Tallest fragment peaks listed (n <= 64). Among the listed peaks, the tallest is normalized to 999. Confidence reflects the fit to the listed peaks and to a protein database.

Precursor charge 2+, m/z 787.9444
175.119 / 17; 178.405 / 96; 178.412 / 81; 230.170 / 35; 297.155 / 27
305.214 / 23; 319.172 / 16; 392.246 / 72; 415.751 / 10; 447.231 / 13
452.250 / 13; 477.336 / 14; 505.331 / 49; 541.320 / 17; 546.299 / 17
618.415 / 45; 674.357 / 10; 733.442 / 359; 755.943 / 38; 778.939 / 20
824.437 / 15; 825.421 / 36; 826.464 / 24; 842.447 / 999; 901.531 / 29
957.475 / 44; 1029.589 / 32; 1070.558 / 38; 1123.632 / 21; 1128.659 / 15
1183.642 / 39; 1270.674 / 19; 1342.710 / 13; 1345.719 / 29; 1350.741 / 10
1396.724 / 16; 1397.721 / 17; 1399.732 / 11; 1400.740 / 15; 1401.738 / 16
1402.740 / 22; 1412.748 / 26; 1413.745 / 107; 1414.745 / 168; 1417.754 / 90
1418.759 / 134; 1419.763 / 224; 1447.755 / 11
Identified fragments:
y(1) 175.119
y(3) 319.172
y(4) 447.231
y(5) 546.299
y(6) 674.357
y(8) 842.447
y(9) 957.475
y(10) 1070.558
y(11) 1183.642
b(1) 392.246
b(2) 505.331
b(3) 618.415
b(4) 733.442
b(6) 901.531
b(7) 1029.589
b(8) 1128.659
y(8)-18 824.437
y(8)-17 825.421
a(2) 477.336
prec-18^2 778.939
PAQ internal 297.155
cleaved tag 305.214
Suggested sequence: (+304.21)-SLLDPAQVQSGR (high, 99%)
Modified residues: a TMTpro tag on the N-terminus
Molecular formula: C61[13C]7H116N18[15N]2O22
Calculated mass: 1573.8749 Da
Error: -0.4 ppm
Intensity explained: 60%
Protein match: ARF GTPase-activating protein GIT1 (GIT1, Q9Y2X7)
Peptide ends: one end was not made by the enzyme
Order not fixed by the main ion series: P5-A6, S10-G11

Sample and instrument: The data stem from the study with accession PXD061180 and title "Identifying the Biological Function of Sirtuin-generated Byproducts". Sampled organism(s): Homo sapiens. Experimental condition: strain: HCT116; material: cell lysate; extract: soluble fraction after 48-58 °C heat gradient; multiplexed treatments: water control, O-acetyl-ADP-ribose, ADP-ribose, nicotinamide, NAD, AMP (1 mM each). Digestion of the proteins employed trypsin. Spectra were acquired by HCD fragmentation; the instrument was Orbitrap Fusion Lumos.